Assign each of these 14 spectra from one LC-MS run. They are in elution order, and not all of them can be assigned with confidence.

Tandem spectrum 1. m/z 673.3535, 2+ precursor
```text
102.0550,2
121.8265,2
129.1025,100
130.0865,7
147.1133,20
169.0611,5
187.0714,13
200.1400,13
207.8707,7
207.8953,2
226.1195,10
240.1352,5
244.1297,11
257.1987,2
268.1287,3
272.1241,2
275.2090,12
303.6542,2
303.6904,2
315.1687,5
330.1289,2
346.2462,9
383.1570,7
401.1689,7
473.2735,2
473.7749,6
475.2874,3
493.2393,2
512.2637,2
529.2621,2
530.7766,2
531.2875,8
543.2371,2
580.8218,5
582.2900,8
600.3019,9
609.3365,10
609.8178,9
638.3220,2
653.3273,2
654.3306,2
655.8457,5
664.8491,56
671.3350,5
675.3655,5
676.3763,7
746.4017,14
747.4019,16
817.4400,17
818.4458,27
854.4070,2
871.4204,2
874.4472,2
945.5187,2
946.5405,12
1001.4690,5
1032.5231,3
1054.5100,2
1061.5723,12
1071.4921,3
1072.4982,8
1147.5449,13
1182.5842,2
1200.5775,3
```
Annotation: y1 (147.11); y2 (275.21); y3 (346.25); y4 (475.29); y6 (675.37); y7 (746.40); y8 (817.44); y9 (945.52); y9++ (473.27); y10++ (530.78); b2 (187.07); b4 (401.17); b5 (529.26); b6 (600.30); b7 (671.34); b9 (871.42); b11 (1071.49); y1-H2O (129.10); y1-NH3 (130.09); y2-H2O (257.20); b2-H2O (169.06); b3-H2O (268.13); b4-H2O (383.16); b6-H2O (582.29); b7-H2O (653.33); b12-NH3 (1182.58); a1 (102.06); precursor-NH3++ (664.85); int(GVD) (272.12); int(DKA) (315.17); int(AEE) (330.13)
Top hit: EGVDKAAAEEAKK
Confidence: 0.99
Not ruled out: none close
Modified residues: none | Molecular formula: C56H96N16O22 | Error: +2.9 ppm

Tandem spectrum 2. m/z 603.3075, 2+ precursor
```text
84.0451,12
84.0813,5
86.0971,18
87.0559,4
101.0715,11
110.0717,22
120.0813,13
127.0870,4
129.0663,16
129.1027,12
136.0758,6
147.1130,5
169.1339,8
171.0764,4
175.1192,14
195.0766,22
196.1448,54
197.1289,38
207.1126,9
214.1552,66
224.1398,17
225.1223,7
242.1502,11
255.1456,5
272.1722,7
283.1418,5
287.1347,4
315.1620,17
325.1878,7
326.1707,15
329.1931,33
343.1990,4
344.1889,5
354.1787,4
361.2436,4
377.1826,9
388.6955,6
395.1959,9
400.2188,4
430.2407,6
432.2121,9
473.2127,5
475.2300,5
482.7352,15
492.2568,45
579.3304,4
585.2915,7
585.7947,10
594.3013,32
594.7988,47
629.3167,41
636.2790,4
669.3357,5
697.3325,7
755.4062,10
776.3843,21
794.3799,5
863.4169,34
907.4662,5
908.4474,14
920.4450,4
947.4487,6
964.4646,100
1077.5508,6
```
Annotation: y1 (175.12); y2 (272.17); y3 (329.19); y4 (492.26); y5 (629.32); y5++ (315.16); y6 (776.38); y6++ (388.70); y7 (863.42); y7++ (432.21); y8 (964.46); y8++ (482.74); y9 (1077.55); b2 (242.15); b3 (343.20); y2-NH3 (255.15); y4-NH3 (475.23); b2-H2O (224.14); b2-NH3 (225.12); b3-H2O (325.19); b3-NH3 (326.17); b6-NH3 (697.33); a1 (101.07); a2 (214.16); precursor-H2O++ (594.30); precursor-NH3++ (594.80); int(TSFH) (473.21); imm. Q-NH3 (84.05); imm. L/I (86.10); imm. H (110.07); imm. F (120.08); imm. Y (136.08)
Top hit: QITSFHYGPR
Confidence: 0.99
Not ruled out: none close
Modified residues: none | Molecular formula: C55H80N16O15 | Error: +1.3 ppm

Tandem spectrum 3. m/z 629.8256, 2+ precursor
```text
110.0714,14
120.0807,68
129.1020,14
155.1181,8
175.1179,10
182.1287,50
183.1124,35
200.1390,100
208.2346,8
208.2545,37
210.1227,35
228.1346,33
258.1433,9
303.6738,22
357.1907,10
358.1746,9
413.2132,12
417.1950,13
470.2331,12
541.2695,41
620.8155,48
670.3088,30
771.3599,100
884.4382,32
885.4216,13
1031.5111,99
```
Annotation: y1 (175.12); y8 (1031.51); b2 (228.13); b6 (771.36); b7 (884.44); b2-H2O (210.12); b3-H2O (357.19); b3-NH3 (358.17); a2 (200.14); precursor-H2O++ (620.82); imm. H (110.07); imm. F (120.08)
Top hit: NIFMQHLAER
Confidence: 0.90
Not ruled out: none close
Modified residues: none | Molecular formula: C55H87N17O15S | Error: +6.2 ppm

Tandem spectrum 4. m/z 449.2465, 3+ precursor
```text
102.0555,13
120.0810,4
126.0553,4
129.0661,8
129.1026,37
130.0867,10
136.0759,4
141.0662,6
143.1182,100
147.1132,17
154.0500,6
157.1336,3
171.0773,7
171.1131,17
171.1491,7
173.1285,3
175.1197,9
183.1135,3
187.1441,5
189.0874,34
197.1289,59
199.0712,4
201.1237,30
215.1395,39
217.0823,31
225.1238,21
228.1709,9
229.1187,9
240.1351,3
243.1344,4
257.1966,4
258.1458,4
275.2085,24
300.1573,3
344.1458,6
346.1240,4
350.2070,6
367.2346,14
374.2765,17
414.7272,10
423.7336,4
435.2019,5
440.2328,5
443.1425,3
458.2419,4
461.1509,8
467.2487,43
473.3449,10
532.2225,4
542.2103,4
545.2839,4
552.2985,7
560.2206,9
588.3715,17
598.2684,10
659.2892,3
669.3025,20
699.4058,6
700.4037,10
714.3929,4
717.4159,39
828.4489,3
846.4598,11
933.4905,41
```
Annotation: y1 (147.11); y2 (275.21); y3 (374.28); y4 (473.34); y6 (717.42); y7 (846.46); y7++ (423.73); y8 (933.49); y8++ (467.25); y10++ (552.30); b2 (243.13); b3 (300.16); y1-H2O (129.10); y1-NH3 (130.09); y2-H2O (257.20); y6-H2O (699.41); y6-H2O++ (350.21); y7-H2O (828.45); y7-H2O++ (414.73); y8-H2O++ (458.24); b2-H2O (225.12); a1 (102.06); a2 (215.14); int(GIS-H2O) (240.14); int(GIS) (258.15); int(DEV) (344.15); int(SEDE) (461.15)
Top hit: ELGISEDEVVKK
Confidence: 0.95
Not ruled out: none close
Modified residues: none | Molecular formula: C58H100N14O22 | Error: +3.0 ppm

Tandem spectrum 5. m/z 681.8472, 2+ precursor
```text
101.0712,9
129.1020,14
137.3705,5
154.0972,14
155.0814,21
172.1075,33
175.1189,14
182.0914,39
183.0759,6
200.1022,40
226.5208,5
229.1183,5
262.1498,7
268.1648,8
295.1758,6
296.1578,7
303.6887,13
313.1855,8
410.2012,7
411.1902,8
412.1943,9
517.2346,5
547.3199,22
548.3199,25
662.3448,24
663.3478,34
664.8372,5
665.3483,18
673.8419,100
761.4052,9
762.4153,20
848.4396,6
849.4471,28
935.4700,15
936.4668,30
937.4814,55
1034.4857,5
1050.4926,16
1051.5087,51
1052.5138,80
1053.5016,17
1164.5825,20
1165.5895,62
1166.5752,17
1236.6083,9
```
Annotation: y1 (175.12); y2 (262.15); y5 (547.32); y6 (662.34); y7 (761.41); y8 (848.44); y9 (935.47); y10 (1050.49); b2 (200.10); b3 (313.19); y10-NH3++ (517.23); b2-H2O (182.09); b2-NH3 (183.08); b3-H2O (295.18); b3-NH3 (296.16); b4-H2O (410.20); b4-NH3 (411.19); a1 (101.07); a2 (172.11)
Top hit: QAIDSSVDATLSR
Confidence: 0.99
Not ruled out: none close
Modified residues: none | Molecular formula: C55H95N17O23 | Error: +0.9 ppm

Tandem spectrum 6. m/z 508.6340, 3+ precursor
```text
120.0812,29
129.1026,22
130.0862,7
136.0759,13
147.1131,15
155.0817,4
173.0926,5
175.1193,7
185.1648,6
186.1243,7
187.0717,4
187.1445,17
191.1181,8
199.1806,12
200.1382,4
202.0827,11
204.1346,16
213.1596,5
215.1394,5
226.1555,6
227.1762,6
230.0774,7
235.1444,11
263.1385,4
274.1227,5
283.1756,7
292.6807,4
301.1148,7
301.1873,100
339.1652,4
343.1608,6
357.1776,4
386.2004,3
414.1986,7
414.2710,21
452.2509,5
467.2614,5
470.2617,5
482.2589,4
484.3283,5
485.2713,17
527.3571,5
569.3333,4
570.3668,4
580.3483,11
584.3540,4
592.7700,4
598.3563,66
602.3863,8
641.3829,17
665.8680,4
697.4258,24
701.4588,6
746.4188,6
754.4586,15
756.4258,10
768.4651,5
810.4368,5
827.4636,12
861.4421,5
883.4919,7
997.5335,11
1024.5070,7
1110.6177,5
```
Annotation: y1 (147.11); y2 (204.13); y3 (301.19); y4 (414.27); y5 (527.36); y7 (756.43); y8 (827.46); b2 (226.16); b5 (485.27); b6 (598.36); b7 (697.43); b8 (768.47); b9 (883.49); b10 (997.53); b11 (1110.62); y1-H2O (129.10); y1-NH3 (130.09); y2-H2O (186.12); y3-H2O (283.18); y8-NH3 (810.44); b5-H2O (467.26); b6-H2O (580.35); int(PG) (155.08); int(LV-CO) (185.16); int(AD) (187.07); int(TL-CO) (187.14); int(LL-CO) (199.18); int(DN-CO) (202.08); int(LV) (213.16); int(TL) (215.14); int(LL) (227.18); int(DN) (230.08); int(ADN) (301.11); int(DNL) (343.16); int(PTGT) (357.18); int(ADNL) (414.20); int(PTGTL) (470.26); int(PTGTLV) (569.33)
Top hit: KPTGTLVADNLLPGK
Confidence: 0.99
Not ruled out: none close
Modified residues: none | Molecular formula: C68H118N18O21 | Error: +5.4 ppm

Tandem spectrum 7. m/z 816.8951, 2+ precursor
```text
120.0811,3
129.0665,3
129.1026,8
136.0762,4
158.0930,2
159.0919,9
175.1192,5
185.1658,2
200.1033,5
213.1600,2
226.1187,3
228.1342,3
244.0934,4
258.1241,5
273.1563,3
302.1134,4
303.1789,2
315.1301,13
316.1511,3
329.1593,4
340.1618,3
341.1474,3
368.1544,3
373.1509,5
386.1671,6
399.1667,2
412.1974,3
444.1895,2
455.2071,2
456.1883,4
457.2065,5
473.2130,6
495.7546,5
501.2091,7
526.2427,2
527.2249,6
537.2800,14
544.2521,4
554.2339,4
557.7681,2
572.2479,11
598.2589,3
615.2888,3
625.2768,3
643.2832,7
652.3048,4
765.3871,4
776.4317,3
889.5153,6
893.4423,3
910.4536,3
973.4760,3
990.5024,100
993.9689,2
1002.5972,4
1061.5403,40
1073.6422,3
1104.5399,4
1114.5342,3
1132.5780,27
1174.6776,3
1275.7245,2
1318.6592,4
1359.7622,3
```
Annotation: y1 (175.12); y3 (303.18); y5 (537.28); y6 (652.30); y7 (765.39); y8 (893.44); y9 (990.50); y9++ (495.75); y10 (1061.54); b2 (129.07); b3 (200.10); b6 (572.25); b7 (643.28); y1-NH3 (158.09); y9-NH3 (973.48); b6-H2O (554.23); b7-H2O (625.28); a6 (544.25); a7 (615.29); int(PQ) (226.12); int(GWE) (373.15); int(AGWE) (444.19); imm. Y (136.08); imm. W (159.09)
Top hit: AGAGWEAPQLDAYGAR
Confidence: 0.75
Not ruled out: something unlisted [0.25]

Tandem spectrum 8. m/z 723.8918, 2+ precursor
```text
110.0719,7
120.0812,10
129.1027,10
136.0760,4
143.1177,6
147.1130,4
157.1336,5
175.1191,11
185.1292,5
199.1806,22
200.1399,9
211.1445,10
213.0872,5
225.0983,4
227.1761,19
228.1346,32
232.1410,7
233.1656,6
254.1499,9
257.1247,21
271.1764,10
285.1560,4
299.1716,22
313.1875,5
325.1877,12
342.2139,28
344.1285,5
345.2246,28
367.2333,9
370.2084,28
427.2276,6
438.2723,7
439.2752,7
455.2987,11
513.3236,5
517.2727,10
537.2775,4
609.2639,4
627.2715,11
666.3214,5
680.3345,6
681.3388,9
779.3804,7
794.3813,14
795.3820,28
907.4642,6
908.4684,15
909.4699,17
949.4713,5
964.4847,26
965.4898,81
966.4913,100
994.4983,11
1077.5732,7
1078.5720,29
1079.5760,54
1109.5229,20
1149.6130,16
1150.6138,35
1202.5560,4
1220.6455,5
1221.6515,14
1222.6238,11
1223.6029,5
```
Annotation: y1 (175.12); y2 (232.14); y3 (345.22); y5 (517.27); y6 (680.33); y7 (794.38); y8 (907.46); y9 (964.48); y10 (1077.57); b3 (228.13); b4 (299.17); b5 (370.21); a3 (200.14); a4 (271.18); a5 (342.21); int(GIN) (285.16); int(GIAA) (313.19); imm. Y (136.08)
Top hit: GGIAALGINYGDLGR
Confidence: 0.99
Not ruled out: none close
Modified residues: none | Molecular formula: C63H103N19O20 | Error: +4.4 ppm

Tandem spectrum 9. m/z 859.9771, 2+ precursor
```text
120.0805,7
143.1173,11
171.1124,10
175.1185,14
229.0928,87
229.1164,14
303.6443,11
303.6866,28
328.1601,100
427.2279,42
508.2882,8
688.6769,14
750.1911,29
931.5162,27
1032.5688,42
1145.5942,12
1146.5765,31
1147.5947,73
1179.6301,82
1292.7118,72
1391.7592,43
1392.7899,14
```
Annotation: y1 (175.12); y8 (931.52); y9 (1032.57); y10 (1179.63); y11 (1292.71); b2 (229.09); b3 (328.16); b4 (427.23); imm. F (120.08)
Top hit: NNVVIFTGELESLKR
Confidence: 0.99
Not ruled out: none close
Modified residues: none | Molecular formula: C76H127N21O24 | Error: +2.0 ppm

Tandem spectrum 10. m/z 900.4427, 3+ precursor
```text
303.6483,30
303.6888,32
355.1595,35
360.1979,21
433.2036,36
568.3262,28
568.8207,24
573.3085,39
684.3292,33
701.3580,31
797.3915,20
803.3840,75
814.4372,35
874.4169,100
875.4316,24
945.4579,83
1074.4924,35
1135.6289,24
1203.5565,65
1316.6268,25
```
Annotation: y3 (433.20); y6 (803.38); y7 (874.42); y8 (945.46); y9 (1074.49); y10 (1203.56); y11 (1316.63); b3 (360.20); b5 (573.31); b6 (701.36); b7 (814.44); b6-NH3 (684.33); int(PEQ) (355.16)
Top hit: IVM[+15.9949]NVQIQSPEQLEEAAEQIEER
Confidence: 0.99
Not ruled out: none close
Modified residues: oxidation on M3 | Molecular formula: C113H187N31O43S | Error: -2.1 ppm

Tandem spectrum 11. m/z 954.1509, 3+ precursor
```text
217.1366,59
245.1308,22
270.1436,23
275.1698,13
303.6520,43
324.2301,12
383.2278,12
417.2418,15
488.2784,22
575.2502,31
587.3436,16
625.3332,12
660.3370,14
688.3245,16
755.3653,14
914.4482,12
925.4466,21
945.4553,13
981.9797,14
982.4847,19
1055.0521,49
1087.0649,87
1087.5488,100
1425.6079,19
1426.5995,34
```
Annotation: y3 (275.17); y5 (417.24); y6 (488.28); y7 (587.34); y19++ (925.45); y20++ (981.98); y22++ (1087.06); b2 (245.13); b6 (575.25); b7 (688.32); y22-CH4SO++ (1055.05); a2 (217.14); a7 (660.34); y20++ isotope (982.48)
Top hit: MLADSGLPIISADSM[+15.9949]EEAAQKVVAAAAGK
Confidence: 0.90
Not ruled out: none close
Modified residues: oxidation on M15 | Molecular formula: C121H206N32O43S2 | Error: -1.7 ppm

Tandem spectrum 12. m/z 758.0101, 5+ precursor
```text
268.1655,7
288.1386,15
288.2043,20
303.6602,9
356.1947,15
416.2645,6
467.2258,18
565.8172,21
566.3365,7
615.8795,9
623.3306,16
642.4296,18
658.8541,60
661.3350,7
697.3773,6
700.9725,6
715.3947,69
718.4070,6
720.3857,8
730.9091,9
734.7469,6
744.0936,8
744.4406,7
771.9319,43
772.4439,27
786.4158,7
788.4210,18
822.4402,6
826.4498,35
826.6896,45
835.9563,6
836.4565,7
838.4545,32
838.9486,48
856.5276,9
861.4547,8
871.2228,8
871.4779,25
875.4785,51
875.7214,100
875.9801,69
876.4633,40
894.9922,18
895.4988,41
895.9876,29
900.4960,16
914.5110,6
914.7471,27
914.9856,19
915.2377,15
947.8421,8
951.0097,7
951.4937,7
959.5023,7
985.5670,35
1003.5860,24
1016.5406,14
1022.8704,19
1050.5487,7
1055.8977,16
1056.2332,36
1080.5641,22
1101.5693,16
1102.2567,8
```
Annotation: y9++ (565.82); y10++ (623.33); y11++ (658.85); y12++ (715.39); y13++ (771.93); y14++ (835.96); y15++ (871.48); y26+++ (1022.87); y27+++ (1055.90); y28+++ (1101.57); b3 (288.14); b7 (720.39); b16++ (914.99); b21+++ (786.42); y14++ isotope (836.46); y27+++ isotope (1056.23)
Top hit: MGVPVHVNIEEIRKPETDAQLIADSITQQLERR
Confidence: 0.90
Not ruled out: none close
Modified residues: none | Molecular formula: C162H273N49O53S | Error: +6.5 ppm

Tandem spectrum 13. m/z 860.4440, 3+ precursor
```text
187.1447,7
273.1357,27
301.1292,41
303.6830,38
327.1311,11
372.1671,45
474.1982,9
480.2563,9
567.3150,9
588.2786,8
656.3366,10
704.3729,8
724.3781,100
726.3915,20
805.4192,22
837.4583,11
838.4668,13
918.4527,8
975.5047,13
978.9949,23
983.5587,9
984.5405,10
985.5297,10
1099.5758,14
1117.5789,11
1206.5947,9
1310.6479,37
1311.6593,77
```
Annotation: y4 (480.26); y6 (724.38); y7 (837.46); y8 (984.54); y11 (1310.65); b2 (301.13); b3 (372.17); a2 (273.14); int(PDN) (327.13); int(PDNF) (474.20)
Top hit: NWAIGLNGTTLQPDNFLPFFGTR
Confidence: 0.90
Not ruled out: none close
Modified residues: none | Molecular formula: C120H175N31O33 | Error: +5.2 ppm

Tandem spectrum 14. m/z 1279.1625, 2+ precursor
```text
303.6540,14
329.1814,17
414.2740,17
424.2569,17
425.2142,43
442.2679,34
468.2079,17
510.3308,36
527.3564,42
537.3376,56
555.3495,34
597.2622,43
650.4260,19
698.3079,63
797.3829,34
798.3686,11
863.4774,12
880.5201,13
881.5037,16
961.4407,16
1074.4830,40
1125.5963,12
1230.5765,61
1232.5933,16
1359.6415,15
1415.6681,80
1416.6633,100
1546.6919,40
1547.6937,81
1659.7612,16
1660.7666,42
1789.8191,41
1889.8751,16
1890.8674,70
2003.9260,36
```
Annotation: y3 (425.21); y5 (597.26); y6 (698.31); y7 (797.38); y9 (1074.48); y11 (1230.58); y13 (1415.67); y14 (1546.69); y15 (1659.76); y17 (1889.88); b4 (329.18); b5 (442.27); b6 (555.35); b5-H2O (424.26); b6-H2O (537.34); b7-H2O (650.43); b9-H2O (880.52); a5 (414.27); a6 (527.36); y13 isotope (1416.66)
Top hit: LGTGLLLTELMGQGVNYVTGDYSR
Confidence: 0.99
Not ruled out: none close
Modified residues: none | Molecular formula: C112H181N29O37S | Error: +8.2 ppm

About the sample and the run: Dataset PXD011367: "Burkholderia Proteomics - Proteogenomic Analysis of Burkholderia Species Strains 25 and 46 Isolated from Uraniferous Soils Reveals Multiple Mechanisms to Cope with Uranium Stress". The sample originates from Burkholderia sp. H5.7(2011). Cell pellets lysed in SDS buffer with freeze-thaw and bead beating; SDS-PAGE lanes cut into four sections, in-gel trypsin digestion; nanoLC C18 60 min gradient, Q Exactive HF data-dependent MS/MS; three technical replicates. Recorded for this sample: strain: SRS-46; genome: SAMN08567954; material: cells; treatment: untreated (no uranium); dose: 0 µM uranium; time: 1 day; medium: 4 M medium with 0.04% yeast extract. Digestion was done with trypsin.